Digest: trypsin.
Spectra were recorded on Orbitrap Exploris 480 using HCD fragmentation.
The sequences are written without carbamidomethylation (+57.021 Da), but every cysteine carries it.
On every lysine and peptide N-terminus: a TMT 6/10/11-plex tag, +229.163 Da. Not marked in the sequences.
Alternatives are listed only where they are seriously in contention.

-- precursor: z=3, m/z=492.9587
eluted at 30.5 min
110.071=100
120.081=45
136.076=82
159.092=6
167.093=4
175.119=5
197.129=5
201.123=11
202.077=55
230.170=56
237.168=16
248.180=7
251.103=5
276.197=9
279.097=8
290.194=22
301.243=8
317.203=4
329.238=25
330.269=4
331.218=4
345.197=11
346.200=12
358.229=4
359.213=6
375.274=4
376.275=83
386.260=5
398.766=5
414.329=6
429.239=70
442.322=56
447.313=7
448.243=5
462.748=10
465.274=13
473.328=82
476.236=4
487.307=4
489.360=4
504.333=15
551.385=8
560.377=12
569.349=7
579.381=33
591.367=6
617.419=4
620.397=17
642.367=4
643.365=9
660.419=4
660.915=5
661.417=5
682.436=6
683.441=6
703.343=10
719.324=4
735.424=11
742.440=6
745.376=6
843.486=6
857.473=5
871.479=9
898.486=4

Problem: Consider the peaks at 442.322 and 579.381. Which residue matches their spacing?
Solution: The match is histidine (H): gap 137.059, residue mass 137.059.

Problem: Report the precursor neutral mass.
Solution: Take the m/z, subtract 1.00728, multiply what remains by 3, and you get 1475.854 Da.

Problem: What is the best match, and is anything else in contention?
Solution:
1. VIHYDFPK, 99%

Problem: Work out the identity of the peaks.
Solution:
  110.071 Imm-H
  120.081 Imm-F
  136.076 Imm-Y
  230.170 intact tag
  237.168 y2^2
  251.103 YD-CO internal
  279.097 YD internal
  290.194 b3^2
  301.243 a1
  329.238 b1
  359.213 y4-H2O^2
  376.275 y1
  414.329 a2
  429.239 b5^2
  442.322 b2
  473.328 y2
  551.385 a3
  579.381 b3
  620.397 y3
  735.424 y4
  742.440 b4
  857.473 b5
  898.486 y5

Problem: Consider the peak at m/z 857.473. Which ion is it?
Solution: It is b5 at m/z 857.473: the first 5 residues (VIHYD), charge 1+.

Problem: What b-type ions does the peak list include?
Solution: b1, b2, b3, b4 and b5.

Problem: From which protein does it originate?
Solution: DNA helicase RecQ (recQ, A0A5R9PSX4, Chryseobacterium indologenes), residues 306 to 313 (shared; other genes: 2).